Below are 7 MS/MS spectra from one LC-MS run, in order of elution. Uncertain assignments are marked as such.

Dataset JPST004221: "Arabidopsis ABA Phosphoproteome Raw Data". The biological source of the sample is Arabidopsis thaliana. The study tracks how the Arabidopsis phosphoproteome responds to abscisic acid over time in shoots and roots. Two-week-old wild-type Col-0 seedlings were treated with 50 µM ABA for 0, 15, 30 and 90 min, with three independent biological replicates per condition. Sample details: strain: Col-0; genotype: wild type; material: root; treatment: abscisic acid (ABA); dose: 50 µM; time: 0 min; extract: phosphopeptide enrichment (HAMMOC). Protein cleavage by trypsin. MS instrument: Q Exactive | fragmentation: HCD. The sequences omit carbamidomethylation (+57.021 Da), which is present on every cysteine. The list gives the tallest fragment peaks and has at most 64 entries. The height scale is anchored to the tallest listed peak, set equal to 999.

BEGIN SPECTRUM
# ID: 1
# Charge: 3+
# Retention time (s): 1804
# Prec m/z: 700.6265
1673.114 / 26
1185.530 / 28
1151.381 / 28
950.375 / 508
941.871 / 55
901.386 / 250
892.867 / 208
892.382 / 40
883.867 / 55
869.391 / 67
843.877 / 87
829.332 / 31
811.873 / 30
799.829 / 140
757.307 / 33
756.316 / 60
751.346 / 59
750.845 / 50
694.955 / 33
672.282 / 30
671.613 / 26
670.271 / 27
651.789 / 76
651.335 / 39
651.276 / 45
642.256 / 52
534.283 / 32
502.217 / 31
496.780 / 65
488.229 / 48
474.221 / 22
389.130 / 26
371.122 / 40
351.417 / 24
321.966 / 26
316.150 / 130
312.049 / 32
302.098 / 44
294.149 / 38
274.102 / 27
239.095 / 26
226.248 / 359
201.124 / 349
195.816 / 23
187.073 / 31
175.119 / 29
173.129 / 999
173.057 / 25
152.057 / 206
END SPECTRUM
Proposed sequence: SLDGESLDAEENS[Phospho]GKGHM[Oxidation]K
Confidence: strong, 90%
PTMs: phosphorylation on S13 and oxidation on M18
Molecular formula: C80H131N24O38PS
Precursor error: +3.0 ppm
Measured neutral mass: 2098.858 Da
Peak labels:
173.057: internal-DG
173.129: a2
187.073: internal-GE
201.124: b2
274.102: internal-GES
294.149: y2
302.098: internal-DGE
316.150: b3
389.130: internal-DGES
474.221: a5
488.229: y4
502.217: b5
642.256: y11^2
671.613: y18^3
694.955: p-17^3
750.845: y14-98^2
751.346: y14-98^2+i
756.316: y13^2
799.829: y14^2
843.877: y16-98^2
892.867: y16^2
901.386: y17-98^2
941.871: y17-17^2
950.375: y17^2
1185.530: y11-98

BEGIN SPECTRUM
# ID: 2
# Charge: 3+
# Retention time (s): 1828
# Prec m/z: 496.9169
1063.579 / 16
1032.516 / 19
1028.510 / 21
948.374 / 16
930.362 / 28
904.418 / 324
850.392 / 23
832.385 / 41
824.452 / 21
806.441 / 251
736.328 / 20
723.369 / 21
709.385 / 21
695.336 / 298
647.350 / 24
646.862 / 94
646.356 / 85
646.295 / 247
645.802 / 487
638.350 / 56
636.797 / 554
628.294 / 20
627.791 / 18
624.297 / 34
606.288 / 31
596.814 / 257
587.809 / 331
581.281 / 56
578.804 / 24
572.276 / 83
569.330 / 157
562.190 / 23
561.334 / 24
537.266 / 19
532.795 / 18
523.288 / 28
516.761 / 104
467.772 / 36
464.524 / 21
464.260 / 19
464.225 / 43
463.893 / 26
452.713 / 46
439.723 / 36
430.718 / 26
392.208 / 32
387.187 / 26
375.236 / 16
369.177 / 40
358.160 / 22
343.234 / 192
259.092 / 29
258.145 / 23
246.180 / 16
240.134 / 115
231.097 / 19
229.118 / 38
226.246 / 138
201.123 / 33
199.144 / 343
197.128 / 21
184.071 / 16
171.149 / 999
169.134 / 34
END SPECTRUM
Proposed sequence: VVEEKPAS[Phospho]PEPVK
Confidence: very strong, 99%
PTMs: phosphorylation on S8
Molecular formula: C63H106N15O24P
Precursor error: +1.1 ppm
Measured neutral mass: 1487.729 Da
Peak labels:
169.134: internal-PV-28
171.149: a2
197.128: internal-PV
199.144: b2
201.123: internal-VE-28
229.118: internal-VE
231.097: internal-EE-28
240.134: internal-EK-18
246.180: y2
258.145: internal-EK
259.092: internal-EE
343.234: y3
358.160: internal-VEE
369.177: internal-EEK-18
387.187: internal-EEK
452.713: y8^2
463.893: y12^3
464.225: y12^3+i
464.260: p-98^3
467.772: y9-98^2
516.761: y9^2
562.190: internal-PAS[Phospho]PE
569.330: y5
572.276: y10-18^2
581.281: y10^2
596.814: y11-98^2
636.797: y11-18^2
638.350: y6-98
645.802: y11^2
695.336: y12^2
709.385: y7-98
736.328: y6
806.441: y8-98
904.418: y8
1032.516: y9
1063.579: y10-98

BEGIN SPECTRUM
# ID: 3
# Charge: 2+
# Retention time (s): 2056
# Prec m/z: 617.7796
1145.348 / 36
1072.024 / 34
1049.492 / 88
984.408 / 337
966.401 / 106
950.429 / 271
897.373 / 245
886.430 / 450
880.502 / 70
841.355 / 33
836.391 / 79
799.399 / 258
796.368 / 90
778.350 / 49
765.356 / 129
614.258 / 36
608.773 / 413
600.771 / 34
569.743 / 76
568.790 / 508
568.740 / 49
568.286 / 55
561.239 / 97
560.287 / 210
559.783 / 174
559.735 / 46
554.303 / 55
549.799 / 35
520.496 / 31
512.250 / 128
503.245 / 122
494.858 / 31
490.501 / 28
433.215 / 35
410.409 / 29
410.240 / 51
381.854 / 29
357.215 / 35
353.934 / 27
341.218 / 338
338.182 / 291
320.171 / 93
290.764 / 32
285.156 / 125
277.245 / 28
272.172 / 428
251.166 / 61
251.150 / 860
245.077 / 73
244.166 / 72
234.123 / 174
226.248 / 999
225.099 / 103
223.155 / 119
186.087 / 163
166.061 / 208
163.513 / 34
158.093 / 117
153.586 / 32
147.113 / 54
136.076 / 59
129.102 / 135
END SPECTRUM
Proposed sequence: LHSPYES[Phospho]PPK
Confidence: very strong, 99%
PTMs: phosphorylation on S7
Molecular formula: C53H80N13O19P
Precursor error: +1.2 ppm
Measured neutral mass: 1233.545 Da
Peak labels:
129.102: y1-18
136.076: immonium Y
147.113: y1
223.155: a2
225.099: internal-HS
244.166: y2
251.150: b2
320.171: b3-18
338.182: b3
341.218: y3
410.240: y4-98
512.250: y9-98^2
561.239: y9^2
568.790: p-98^2
608.773: p-18^2
796.368: b7-98
799.399: y7-98
886.430: y8-98
897.373: y7
966.401: y8-18
984.408: y8

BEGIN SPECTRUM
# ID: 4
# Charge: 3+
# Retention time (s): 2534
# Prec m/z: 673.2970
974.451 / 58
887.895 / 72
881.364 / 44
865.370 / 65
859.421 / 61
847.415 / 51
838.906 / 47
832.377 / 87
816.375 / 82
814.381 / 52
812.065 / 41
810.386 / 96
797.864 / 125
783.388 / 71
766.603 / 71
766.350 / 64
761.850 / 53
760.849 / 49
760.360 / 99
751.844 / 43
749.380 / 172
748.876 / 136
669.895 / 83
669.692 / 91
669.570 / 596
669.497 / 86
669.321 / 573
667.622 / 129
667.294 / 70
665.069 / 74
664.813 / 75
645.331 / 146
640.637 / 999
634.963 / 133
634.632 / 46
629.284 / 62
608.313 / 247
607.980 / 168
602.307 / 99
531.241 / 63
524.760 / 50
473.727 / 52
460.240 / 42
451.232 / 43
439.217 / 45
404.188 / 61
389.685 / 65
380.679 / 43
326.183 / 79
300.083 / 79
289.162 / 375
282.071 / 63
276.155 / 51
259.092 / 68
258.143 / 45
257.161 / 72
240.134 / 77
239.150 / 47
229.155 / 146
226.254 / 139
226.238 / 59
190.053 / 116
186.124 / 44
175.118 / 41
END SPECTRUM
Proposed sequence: KQS[Phospho]PTRVS[Phospho]DVDQIDNR
Confidence: very strong, 98%
PTMs: phosphorylation on S3 and phosphorylation on S8
Molecular formula: C75H130N26O35P2
Precursor error: +1.2 ppm
Measured neutral mass: 2016.869 Da
Peak labels:
175.118: y1
239.150: b2-18
240.134: b2-17
257.161: b2
289.162: y2
326.183: b3-98
380.679: y6^2
389.685: b6^2
404.188: y3
439.217: b7^2
473.727: b8-98^2
531.241: b9-98^2
640.637: p-98^3
645.331: y5
667.294: p-18^3
667.622: p-17^3
748.876: y13-98^2
749.380: y13-98^2+i
760.360: y6
797.864: y13^2
816.375: b14-98^2
832.377: y14-98^2
859.421: y7
865.370: b14^2
881.364: y14^2
974.451: y8

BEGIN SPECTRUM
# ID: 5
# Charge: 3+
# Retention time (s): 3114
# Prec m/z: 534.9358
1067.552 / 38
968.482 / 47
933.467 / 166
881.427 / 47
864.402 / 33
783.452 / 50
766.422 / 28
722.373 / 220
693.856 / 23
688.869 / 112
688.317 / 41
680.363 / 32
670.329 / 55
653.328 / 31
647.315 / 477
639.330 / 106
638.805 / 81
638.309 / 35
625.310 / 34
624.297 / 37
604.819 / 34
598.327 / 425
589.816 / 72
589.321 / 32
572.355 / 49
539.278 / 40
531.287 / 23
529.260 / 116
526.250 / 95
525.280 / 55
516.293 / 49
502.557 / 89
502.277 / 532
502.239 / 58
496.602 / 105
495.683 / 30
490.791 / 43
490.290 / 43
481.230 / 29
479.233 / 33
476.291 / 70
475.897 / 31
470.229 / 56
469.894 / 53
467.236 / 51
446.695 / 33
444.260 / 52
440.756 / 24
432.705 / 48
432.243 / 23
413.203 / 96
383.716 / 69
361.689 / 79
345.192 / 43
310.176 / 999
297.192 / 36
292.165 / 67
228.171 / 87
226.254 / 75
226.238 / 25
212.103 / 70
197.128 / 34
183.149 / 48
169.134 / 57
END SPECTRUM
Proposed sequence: KVS[Phospho]FKPNPVTDYK
Confidence: very strong, 99%
PTMs: phosphorylation on S3
Molecular formula: C71H112N17O23P
Precursor error: +0.1 ppm
Measured neutral mass: 1601.786 Da
Peak labels:
169.134: internal-PV-28
197.128: internal-PV
212.103: internal-PN
228.171: b2
292.165: y2-18
297.192: b3-98
310.176: y2
361.689: y6^2
413.203: internal-PVTD
432.705: b7-17^2
440.756: b8-98^2
444.260: b4-98
467.236: y8^2
481.230: b8-17^2
490.290: b9-98^2
490.791: b9-98^2+i
502.277: p-98^3
526.250: y4
529.260: p-17^3
531.287: y9^2
539.278: b9^2
572.355: b5-98
598.327: b11-98^2
604.819: y10^2
624.297: internal-PNPVTD
638.309: b11-18^2
638.805: b11-17^2
639.330: y11-98^2
647.315: b11^2
670.329: b5
688.317: y11^2
688.869: y12-98^2
722.373: y6
783.452: b7-98
864.402: b7-17
881.427: b7
933.467: y8

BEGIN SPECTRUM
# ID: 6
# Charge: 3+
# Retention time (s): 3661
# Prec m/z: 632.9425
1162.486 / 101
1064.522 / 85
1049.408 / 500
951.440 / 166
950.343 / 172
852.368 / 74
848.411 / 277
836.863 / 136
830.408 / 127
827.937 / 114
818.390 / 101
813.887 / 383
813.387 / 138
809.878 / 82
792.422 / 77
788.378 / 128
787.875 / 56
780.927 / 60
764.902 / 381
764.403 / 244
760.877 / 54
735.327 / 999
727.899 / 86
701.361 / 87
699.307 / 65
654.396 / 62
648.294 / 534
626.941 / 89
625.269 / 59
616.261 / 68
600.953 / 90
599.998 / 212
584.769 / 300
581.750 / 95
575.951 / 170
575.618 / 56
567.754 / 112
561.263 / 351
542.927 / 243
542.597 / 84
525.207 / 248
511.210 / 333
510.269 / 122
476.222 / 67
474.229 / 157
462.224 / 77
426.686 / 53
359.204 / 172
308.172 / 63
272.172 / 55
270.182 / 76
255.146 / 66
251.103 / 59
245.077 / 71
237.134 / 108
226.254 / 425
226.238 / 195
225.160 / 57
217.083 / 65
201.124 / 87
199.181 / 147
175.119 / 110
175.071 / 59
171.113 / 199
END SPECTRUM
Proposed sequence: YDS[Phospho]GRFSGVLSSSDSPR
Confidence: moderate, 65%
Close rivals: YDSGRFS[Phospho]GVLSSSDSPR [very weak, 35%]
Measured neutral mass: 1895.806 Da
Peak labels under the best match:
175.071: internal-SS
175.119: y1
201.124: internal-LS
251.103: a2
255.146: y2-17
270.182: internal-GVL
272.172: y2
359.204: y3
426.686: b8-98^2
474.229: y4
476.222: b9-98^2
525.207: b9^2
561.263: y5
581.750: b10^2
616.261: b11-18^2
625.269: b11^2
626.941: p-18^3
648.294: y6
735.327: y7
760.877: y15-98^2
818.390: y16-98^2
830.408: y8-18
848.411: y8
852.368: b8-98
950.343: b8
951.440: b9-98
1049.408: b9
1064.522: b10-98
1162.486: b10

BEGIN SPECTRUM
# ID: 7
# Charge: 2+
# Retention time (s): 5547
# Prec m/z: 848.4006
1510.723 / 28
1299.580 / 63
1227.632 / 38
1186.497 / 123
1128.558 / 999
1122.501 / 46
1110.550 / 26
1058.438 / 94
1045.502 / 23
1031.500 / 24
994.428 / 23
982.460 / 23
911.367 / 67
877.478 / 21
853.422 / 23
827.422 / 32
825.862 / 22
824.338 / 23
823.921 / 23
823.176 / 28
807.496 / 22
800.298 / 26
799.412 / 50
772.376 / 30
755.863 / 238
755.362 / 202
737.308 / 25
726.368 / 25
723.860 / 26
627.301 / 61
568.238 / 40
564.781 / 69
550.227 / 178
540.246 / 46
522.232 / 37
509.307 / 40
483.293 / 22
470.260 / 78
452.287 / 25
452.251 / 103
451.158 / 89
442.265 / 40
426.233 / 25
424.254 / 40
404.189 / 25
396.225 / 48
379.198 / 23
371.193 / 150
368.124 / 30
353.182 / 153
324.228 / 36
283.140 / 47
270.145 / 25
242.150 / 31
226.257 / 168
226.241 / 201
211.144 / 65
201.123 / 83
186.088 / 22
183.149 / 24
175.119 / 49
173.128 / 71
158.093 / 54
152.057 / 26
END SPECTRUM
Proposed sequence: SIS[Phospho]TVPGFTVSTYEK
Confidence: strong, 90%
Close rivals: S[Phospho]ISTVPGFTVSTYEK [very weak, 5%]
PTMs: phosphorylation on S3
Molecular formula: C73H115N16O28P
Precursor error: +3.7 ppm
Measured neutral mass: 1694.787 Da
Peak labels under the best match:
173.128: a2
201.123: b2
270.145: b3-98
368.124: b3
371.193: b4-98
451.158: b4-18
470.260: b5-98
540.246: a5
550.227: b5-18
564.781: y10^2
568.238: b5
627.301: y5
726.368: y6
799.412: p-98^2
827.422: y7
1031.500: y9
1110.550: y10-18
1128.558: y10
1227.632: y11